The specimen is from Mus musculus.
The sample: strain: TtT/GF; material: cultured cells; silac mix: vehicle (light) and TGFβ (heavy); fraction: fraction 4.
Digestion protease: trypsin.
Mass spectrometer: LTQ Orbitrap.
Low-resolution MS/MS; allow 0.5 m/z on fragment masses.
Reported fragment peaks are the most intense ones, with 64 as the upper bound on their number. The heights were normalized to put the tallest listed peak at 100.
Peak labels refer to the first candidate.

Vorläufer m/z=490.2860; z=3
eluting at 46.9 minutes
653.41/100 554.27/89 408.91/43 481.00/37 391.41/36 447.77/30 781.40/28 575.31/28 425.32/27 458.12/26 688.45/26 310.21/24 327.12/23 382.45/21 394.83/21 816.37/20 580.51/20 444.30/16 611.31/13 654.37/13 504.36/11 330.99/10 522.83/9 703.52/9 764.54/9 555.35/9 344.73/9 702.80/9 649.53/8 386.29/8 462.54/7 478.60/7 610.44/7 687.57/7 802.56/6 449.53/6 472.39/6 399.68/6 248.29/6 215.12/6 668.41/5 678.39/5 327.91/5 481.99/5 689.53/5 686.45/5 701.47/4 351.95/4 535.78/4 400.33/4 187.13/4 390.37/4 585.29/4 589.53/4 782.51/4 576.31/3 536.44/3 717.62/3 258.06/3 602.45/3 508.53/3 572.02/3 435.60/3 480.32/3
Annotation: 248.29 b(2), 310.21 y(2), 344.73 b(6)²⁺, 382.45 y(6)-H2O²⁺, 391.41 y(6)²⁺, 408.91 b(7)²⁺, 425.32 y(3), 444.30 b(4)-H2O, 447.77 y(7)²⁺, 504.36 y(8)²⁺, 522.83 b(9)²⁺, 554.27 y(4), 555.35 y(4)+i, 575.31 b(5), 576.31 b(5)+i, 580.51 b(10)²⁺, 611.31 y(10)²⁺, 653.41 y(5), 654.37 y(5)+i, 678.39 y(11)²⁺, 688.45 b(6), 689.53 b(6)+i, 781.40 y(6), 782.51 y(6)+i, 816.37 b(7)
Candidates:
1) LK(+6.02)DVLLQVEDER(+6.02) - secure
PTMs: a heavy SILAC label on K2 and a heavy SILAC label on R12 | Precursor error: +1.8 ppm | Explained intensity: 67% | Bonds covered: 9 of 11 | Source protein: Myosin-9 (Myh9, Q8VDD5) | Order taken from the database: D3-V4, E11-R12